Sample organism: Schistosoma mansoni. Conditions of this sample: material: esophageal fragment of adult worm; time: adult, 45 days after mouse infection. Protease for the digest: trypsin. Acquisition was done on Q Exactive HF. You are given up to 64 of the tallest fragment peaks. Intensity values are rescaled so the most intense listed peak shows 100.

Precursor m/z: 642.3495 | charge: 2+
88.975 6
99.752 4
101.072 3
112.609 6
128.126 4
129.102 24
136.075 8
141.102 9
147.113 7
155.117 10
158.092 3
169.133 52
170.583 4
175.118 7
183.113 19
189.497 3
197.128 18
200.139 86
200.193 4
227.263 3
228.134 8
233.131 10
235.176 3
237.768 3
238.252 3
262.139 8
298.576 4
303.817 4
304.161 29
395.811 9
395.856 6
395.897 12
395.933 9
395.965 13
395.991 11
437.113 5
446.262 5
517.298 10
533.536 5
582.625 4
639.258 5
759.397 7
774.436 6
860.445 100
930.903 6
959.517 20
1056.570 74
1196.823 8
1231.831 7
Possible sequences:
1. NIPVTNQAAIDK (prob. 99%)
Chemical formula: C55H94N16O19
Calculated monoisotopic mass: 1282.6881 Da
Precursor error: -2.9 ppm
Measured neutral mass: 1282.684 Da
Residues the ladder does not order: N1-I2, N6-Q7, A9-I10
Fragment ions: 101.072 -> imm. Q; 129.102 -> y1-H2O; 147.113 -> y1; 169.133 -> int(PV-CO); 197.128 -> int(PV); 200.139 -> a2; 228.134 -> b2; 262.139 -> y2; 446.262 -> y4; 517.298 -> y5; 759.397 -> y7; 860.445 -> y8; 959.517 -> y9; 1056.570 -> y10